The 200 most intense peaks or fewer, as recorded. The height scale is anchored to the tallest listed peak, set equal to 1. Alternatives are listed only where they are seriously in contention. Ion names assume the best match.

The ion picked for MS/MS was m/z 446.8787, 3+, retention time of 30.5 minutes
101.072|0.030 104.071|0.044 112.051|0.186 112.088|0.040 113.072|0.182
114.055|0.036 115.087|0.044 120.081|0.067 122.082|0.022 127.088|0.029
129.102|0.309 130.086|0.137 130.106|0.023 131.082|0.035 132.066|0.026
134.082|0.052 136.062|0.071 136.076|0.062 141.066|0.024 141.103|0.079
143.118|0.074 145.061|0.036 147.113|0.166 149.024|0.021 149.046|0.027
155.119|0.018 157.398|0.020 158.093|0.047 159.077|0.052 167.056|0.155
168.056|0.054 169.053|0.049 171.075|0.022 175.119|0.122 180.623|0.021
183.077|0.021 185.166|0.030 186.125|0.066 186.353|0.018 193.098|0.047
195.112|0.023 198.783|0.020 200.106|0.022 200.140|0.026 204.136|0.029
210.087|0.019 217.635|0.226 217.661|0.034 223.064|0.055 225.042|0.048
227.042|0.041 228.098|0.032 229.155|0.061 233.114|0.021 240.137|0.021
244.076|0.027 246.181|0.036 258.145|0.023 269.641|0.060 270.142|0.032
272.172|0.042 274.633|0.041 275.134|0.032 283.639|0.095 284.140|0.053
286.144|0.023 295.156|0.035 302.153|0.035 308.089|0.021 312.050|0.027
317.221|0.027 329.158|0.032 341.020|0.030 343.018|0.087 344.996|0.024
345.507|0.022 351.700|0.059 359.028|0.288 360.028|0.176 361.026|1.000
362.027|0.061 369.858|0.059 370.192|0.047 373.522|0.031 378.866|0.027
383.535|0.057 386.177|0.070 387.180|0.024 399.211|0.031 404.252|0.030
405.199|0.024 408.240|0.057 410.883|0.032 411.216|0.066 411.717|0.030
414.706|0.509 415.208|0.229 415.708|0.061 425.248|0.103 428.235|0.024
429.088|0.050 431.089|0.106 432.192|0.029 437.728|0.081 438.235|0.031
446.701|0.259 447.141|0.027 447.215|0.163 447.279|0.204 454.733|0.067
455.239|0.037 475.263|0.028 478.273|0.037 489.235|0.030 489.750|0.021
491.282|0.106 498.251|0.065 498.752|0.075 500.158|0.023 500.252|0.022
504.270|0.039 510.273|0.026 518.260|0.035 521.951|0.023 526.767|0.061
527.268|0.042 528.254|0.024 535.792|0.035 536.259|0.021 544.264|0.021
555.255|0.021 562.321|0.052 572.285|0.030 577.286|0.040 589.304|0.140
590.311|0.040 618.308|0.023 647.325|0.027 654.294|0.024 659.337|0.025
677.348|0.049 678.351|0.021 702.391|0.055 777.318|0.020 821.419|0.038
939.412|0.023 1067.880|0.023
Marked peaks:
y1	147.113
y2	246.181
y3	317.221
y4	404.252
y5	491.282
y6	562.321
y7	677.348
b1	186.125
b3	432.192
y1-H2O	129.102
y1-NH3	130.086
y2-NH3	229.155
y7-H2O	659.337
y1-H2O 13C	130.106
y7 13C	678.351
Ranked matches: {"[Carbamidomethyl]-KMDETDASSAVK": "doubtful, 35%", "anything else": "leaning, 65%"}

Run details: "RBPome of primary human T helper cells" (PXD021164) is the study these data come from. Species: Homo sapiens. The sample: material: CD4+ T helper cells (TH0 culture); treatment: UV crosslinking; extract: oligo-dT RNA interactome capture eluate, RNase treated. The protease used was trypsin. Instrument: Q Exactive HF (fragmentation by HCD).